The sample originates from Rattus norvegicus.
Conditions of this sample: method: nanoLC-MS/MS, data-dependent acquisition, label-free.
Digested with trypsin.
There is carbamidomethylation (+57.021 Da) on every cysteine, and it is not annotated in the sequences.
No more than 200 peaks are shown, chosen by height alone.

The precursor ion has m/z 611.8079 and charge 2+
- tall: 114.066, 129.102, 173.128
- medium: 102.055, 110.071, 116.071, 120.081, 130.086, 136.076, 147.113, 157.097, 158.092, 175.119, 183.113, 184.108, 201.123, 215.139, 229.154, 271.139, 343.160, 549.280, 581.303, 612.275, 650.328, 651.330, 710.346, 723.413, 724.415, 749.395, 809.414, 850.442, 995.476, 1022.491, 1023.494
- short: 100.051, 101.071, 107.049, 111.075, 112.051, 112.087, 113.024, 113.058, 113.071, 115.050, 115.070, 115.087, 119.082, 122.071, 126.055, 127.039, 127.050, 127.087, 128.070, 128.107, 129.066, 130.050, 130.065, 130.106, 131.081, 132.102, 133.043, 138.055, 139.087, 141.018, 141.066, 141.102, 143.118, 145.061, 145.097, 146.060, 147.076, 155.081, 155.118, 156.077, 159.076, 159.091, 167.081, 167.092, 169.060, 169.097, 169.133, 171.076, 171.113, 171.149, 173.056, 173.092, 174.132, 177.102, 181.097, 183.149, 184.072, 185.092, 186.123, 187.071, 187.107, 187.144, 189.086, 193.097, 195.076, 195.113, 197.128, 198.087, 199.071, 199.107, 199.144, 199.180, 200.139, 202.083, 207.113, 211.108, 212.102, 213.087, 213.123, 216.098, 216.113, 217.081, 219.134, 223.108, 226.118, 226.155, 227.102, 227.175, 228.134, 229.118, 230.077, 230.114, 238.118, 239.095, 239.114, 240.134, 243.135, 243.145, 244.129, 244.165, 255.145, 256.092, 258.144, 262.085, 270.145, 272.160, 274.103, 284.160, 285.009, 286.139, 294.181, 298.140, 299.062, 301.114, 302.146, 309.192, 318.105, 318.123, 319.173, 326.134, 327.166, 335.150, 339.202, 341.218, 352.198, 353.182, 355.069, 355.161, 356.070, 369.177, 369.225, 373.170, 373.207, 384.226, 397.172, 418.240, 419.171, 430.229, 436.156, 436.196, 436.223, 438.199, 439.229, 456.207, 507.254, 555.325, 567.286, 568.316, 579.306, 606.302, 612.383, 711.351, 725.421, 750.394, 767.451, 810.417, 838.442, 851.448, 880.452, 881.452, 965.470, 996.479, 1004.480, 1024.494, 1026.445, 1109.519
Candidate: SLGDTVTITCR (99%)
Modified residues: only the fixed ones; Formula: C49H87N15O19S; Calculated mass: 1221.6023 Da; Precursor error: -0.9 ppm; Matched intensity: 32%; Observed mass: 1221.601 Da; Residues the ladder does not order: S1-L2
Peak annotations: 112.087 immonium R-NH3; 133.043 immonium C(cam); 158.092 y1-NH3; 173.128 a2; 174.132 a2 isotope; 175.119 y1; 183.113 b2-H2O; 201.123 b2; 240.134 b3-H2O; 256.092 int GDT-H2O; 258.144 b3; 274.103 int GDT; 286.139 int LGD; 318.123 y2-NH3; 335.150 y2; 355.161 b4-H2O; 373.170 b4; 419.171 y3-NH3; 436.196 y3; 456.207 b5-H2O; 549.280 y4; 650.328 y5; 651.330 y5 isotope; 749.395 y6; 750.394 y6 isotope; 850.442 y7; 851.448 y7 isotope; 965.470 y8; 1004.480 y9-H2O; 1022.491 y9; 1023.494 y9 isotope; 1024.494 y9 2nd isotope